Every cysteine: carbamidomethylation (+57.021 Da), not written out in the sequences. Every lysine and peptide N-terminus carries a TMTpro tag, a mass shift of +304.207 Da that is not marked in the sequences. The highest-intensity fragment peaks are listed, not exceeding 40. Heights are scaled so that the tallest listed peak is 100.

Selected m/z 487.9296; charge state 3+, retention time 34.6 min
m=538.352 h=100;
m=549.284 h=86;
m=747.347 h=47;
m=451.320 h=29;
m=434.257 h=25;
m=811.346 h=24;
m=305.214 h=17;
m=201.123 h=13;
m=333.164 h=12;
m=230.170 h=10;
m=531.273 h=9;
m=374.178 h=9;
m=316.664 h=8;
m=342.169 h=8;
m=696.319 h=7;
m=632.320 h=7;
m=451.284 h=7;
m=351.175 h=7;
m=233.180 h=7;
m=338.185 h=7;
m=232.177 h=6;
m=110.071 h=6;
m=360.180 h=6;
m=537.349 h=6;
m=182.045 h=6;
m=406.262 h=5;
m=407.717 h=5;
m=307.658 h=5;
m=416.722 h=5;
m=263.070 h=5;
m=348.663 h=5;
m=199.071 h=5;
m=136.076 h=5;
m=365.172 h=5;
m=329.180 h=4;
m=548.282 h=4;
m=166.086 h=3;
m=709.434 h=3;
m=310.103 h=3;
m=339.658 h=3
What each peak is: {"451.320": "y1", "538.352": "y2", "434.257": "b1", "549.284": "b2", "696.319": "b3", "811.346": "b4", "531.273": "b2-H2O", "632.320": "b3-CH4SO", "747.347": "b4-CH4SO", "406.262": "a1", "201.123": "int(IS)", "263.070": "int(DM(ox))", "305.214": "whole tag"}
Assignment: EDM(ox)DISK
Estimated confidence: firm, 99%
Modified residues: oxidation on M3; Elemental formula: C49[13C]14H106N10[15N]4O22S; Precursor error: -0.6 ppm; Bonds covered: 6 of 6; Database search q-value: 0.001; Protein's organism: Homo sapiens; Order not fixed by the main ion series: none

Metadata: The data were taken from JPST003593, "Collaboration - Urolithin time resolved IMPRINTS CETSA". Origin (species): Homo sapiens. The sample: strain: HEK293; material: cells; fraction: 2. Proteolysis was carried out with trypsin. The fragmentation method was HCD, and the measurements were made on Q Exactive.